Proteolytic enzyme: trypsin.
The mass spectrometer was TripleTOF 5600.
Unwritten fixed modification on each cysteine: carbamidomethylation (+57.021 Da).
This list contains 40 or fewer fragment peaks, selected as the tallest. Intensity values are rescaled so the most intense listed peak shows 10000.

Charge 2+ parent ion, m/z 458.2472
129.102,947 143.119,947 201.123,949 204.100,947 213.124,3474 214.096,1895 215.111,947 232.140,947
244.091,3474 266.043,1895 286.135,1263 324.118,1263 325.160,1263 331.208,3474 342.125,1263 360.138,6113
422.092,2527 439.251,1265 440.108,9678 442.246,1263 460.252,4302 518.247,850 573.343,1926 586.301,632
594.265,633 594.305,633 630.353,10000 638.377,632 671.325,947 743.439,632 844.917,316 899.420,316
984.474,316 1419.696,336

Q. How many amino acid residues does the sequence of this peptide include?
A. The peptide has 9 residues.

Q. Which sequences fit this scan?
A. {"GDLGIEVGR": "very high"}

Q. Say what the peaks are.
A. y2 = 232.140 | y3 = 331.208 | y4 = 460.252 | y5 = 573.343 | y6 = 630.353 | y7 = 743.439 | b3 = 286.135 | y2-NH3 = 215.111 | y4-H2O = 442.246

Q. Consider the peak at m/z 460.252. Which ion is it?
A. The ion y4 accounts for m/z 460.252: the last 4 residues (EVGR), charge 1+.

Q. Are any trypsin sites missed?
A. None present.

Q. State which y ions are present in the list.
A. y2, y3, y4, y5, y6 and y7.

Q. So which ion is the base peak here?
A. Assignment for m/z 630.353: y6, i.e. the last 6 residues (GIEVGR), charge 1+.